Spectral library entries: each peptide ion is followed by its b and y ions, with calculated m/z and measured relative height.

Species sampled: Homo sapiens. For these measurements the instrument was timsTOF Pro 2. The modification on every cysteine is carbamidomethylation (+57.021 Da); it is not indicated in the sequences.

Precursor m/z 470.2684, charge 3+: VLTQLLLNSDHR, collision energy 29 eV
312.18 64 y2
371.19 85 y6++
427.73 66 y7++
442.27 47 b4
484.27 100 y8++
514.24 47 y4
548.30 84 y9++
555.35 72 b5
617.84 77 b11++
628.28 95 y5
741.36 65 y6
854.45 95 y7
967.53 38 y8
982.59 31 b9
1095.59 47 y9

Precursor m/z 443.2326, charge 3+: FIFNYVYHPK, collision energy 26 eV
244.17 66 y2
261.16 14 b2
381.22 100 y3
408.23 39 b3
522.27 39 b4
534.27 28 y8++
544.29 29 y4
643.36 71 y5
685.33 31 b5
784.40 44 b6
806.42 99 y6
920.46 38 y7
1067.53 29 y8

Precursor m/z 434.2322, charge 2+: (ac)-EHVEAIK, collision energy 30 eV
260.20 100 y2
331.23 79 y3
408.19 75 b3
460.28 31 y4
537.23 89 b4
608.27 45 b5
721.35 68 b6

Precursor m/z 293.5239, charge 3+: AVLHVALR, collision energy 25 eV
284.20 10 b3
288.20 14 y2
298.19 22 y5++
354.73 5 y6++
359.24 6 y3
421.26 6 b4
458.31 100 y4
595.37 3 y5
708.45 8 y6

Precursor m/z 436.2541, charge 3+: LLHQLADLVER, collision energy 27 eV
202.12 8 y3++
246.65 7 b4++
258.66 8 y4++
303.19 5 b5++
304.16 44 y2
316.17 10 y5++
364.23 30 b3
396.22 11 b7++
403.23 86 y3
492.29 28 b4
516.31 52 y4
540.79 9 y9++
597.34 6 y10++
605.38 25 b5
631.34 100 y5
676.41 16 b6
702.38 28 y6
791.44 38 b7
815.46 13 y7
904.53 13 b8
943.52 8 y8
1080.58 3 y9

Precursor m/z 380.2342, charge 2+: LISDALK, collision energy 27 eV
314.21 6 b3
446.26 67 y4
500.27 63 b5
533.29 100 y5
646.38 39 y6

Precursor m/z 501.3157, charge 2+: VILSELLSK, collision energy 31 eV
213.16 23 b2
326.24 19 b3
347.23 54 y3
413.28 13 b4
460.31 18 y4
589.36 23 y5
676.39 22 y6
789.47 100 y7
902.56 5 y8

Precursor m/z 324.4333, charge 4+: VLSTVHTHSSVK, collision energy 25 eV
246.18 60 y2
333.21 87 y3
420.25 48 y4
498.27 40 y9++
557.30 62 y5
658.35 100 y6
795.41 52 y7
894.48 21 y8
1049.54 6 b10

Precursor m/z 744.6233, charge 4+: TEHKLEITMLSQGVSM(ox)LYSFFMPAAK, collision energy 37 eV
218.15 72 y2
386.24 56 y4
476.76 100 b8++
517.28 55 y5
531.26 90 y9++
542.28 49 b9++
598.82 49 b10++
609.34 49 b5
664.35 96 y6
706.37 66 b12++
734.88 82 b13++
738.38 45 b6
784.41 60 b14++
811.42 90 y7
827.93 67 b15++
851.46 42 b7
898.45 43 y8
952.51 56 b8
957.99 70 b17++
1039.52 66 b18++
1061.51 16 y9
1083.55 44 b9
1174.60 42 y10
1196.63 27 b10
1564.75 7 y14

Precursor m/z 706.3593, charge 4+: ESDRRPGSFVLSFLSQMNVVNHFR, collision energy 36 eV
386.22 83 y6++
508.76 87 y8++
566.28 50 b10++
573.29 54 y4
616.30 62 y10++
644.31 100 b5
666.34 44 b12++
672.36 62 y5
672.85 62 y11++
739.87 83 b13++
741.36 56 b6
771.43 40 y6
789.90 54 y13++
796.41 42 b14++
839.93 34 b15++
885.47 33 y7
903.96 45 b16++
969.48 60 b17++
1016.51 37 y8
1026.50 86 b18++
1076.04 41 b19++
1231.60 34 y10